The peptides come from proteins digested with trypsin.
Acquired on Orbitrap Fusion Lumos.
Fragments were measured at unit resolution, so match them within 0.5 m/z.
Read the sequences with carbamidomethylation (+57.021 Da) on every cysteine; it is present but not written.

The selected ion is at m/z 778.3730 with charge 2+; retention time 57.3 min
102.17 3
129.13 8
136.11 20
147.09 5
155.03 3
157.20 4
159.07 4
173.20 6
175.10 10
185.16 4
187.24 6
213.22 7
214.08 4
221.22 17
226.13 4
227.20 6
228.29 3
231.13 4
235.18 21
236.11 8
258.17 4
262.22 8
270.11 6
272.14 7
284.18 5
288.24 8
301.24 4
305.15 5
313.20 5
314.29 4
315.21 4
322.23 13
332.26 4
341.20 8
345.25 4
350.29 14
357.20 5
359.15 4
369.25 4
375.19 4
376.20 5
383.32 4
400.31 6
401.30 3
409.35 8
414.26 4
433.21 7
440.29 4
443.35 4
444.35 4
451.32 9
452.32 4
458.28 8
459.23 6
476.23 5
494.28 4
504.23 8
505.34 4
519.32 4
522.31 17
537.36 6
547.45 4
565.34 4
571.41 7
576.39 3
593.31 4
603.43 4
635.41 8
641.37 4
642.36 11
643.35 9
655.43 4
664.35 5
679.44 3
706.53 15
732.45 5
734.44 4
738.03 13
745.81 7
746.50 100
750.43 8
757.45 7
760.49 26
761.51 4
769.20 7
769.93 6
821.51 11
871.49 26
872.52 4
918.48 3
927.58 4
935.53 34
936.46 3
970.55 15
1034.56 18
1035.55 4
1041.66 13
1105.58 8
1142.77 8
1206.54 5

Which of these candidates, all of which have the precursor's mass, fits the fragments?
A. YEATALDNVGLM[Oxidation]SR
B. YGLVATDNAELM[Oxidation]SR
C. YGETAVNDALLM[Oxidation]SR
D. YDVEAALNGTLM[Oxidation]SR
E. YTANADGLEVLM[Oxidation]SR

Result: C, YGETAVNDALLM[Oxidation]SR. How many b and y ions match? 5 for A, 9 for B, 15 for C, 5 for D and 8 for E.

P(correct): 0.99
Peaks accounted for: 157.20 [y1-H2O], 175.10 [y1], 221.22 [b2], 262.22 [y2], 322.23 [a3], 332.26 [b3-H2O], 350.29 [b3], 409.35 [y3], 433.21 [b4-H2O], 451.32 [b4], 494.28 [a5], 504.23 [b5-H2O], 522.31 [b5 or y4], 593.31 [a6], 603.43 [b6-H2O], 635.41 [y5], 706.53 [y6], 821.51 [y7], 918.48 [y8-NH3], 935.53 [y8], 936.46 [y8 isotope], 1034.56 [y9 or b10], 1105.58 [y10]